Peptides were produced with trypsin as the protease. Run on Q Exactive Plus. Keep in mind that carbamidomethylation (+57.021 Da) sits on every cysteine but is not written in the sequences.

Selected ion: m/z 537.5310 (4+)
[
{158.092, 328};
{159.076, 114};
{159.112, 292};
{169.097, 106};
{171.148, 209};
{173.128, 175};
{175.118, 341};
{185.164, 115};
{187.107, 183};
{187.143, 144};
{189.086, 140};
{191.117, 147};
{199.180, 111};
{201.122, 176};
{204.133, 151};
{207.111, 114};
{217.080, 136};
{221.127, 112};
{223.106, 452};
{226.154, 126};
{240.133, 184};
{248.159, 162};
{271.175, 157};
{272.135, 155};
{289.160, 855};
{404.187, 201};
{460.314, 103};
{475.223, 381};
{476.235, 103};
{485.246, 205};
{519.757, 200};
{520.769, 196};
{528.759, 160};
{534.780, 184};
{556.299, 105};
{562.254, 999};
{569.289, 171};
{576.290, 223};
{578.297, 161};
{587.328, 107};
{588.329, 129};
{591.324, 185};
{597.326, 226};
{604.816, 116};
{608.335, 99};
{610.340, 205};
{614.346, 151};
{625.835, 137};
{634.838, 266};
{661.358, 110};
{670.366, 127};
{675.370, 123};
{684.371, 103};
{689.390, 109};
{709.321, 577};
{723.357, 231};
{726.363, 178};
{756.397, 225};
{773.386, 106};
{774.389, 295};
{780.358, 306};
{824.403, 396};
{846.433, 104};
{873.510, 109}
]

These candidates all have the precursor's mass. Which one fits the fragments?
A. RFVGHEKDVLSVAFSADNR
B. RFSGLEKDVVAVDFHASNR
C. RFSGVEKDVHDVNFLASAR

A

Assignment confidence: 99%
Peaks accounted for:
y1	175.118
y2	289.160
y3	404.187
y4	475.223
y5	562.254
y6	709.321
y7	780.358
b5	597.326
b6	726.363
b8++	485.246
b9++	534.780
b10++	591.324
b11++	634.838
b12++	684.371
y1-NH3	158.092
y2-NH3	272.135
b11-H2O++	625.835
b12-H2O++	675.370
internal-SA	159.076
internal-SV-CO	159.112
internal-SV-H2O	169.097
internal-LS-CO	173.128
internal-SV	187.107
internal-LS	201.122